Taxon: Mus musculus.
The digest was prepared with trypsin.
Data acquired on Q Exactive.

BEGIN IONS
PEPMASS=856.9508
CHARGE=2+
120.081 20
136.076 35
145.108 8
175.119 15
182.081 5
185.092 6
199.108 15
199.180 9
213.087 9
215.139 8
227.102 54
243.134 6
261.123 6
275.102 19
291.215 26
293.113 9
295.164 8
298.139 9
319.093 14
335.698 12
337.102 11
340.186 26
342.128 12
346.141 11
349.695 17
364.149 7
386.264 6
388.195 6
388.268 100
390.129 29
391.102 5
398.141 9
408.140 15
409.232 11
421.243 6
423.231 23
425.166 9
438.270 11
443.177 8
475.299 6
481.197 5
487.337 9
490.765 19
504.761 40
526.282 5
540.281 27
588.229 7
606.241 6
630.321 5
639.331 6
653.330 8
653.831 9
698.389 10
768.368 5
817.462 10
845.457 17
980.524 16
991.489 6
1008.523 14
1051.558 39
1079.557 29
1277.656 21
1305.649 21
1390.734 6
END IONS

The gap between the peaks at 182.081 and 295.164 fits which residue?
The spacing of 113.083 matches leucine or isoleucine (L/I), whose residue mass is 113.084.

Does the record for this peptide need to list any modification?
Yes, as follows: an iTRAQ 4-plex tag on the N-terminus.

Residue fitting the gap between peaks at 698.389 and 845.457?
The gap is 147.068, which matches phenylalanine (F), residue mass 147.068.

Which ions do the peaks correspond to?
{"182.081": "y1 +Y", "295.164": "y2 +L", "438.270": "b2 +(itraq4)-RH", "698.389": "b4 +PY", "845.457": "b5 +F", "1008.523": "b6 +Y", "504.761": "b6++", "1079.557": "b7 +A", "540.281": "b7++", "1305.649": "b9 +PE", "653.330": "b9++", "421.243": "b2-NH3", "991.489": "b6-NH3", "817.462": "a5", "980.524": "a6", "1051.558": "a7", "1277.656": "a9", "298.139": "APE internal", "340.186": "PEL internal", "120.081": "Imm-F", "136.076": "Imm-Y", "145.108": "intact tag", "653.831": "b9++ isotope"}

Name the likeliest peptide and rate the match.
(itraq4)-RHPYFYAPELLY
ID confidence: high

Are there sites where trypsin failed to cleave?
1; cleavage was missed after R1.

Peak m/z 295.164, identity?
That peak, m/z 295.164, is y2: the last 2 residues (LY), charge 1+.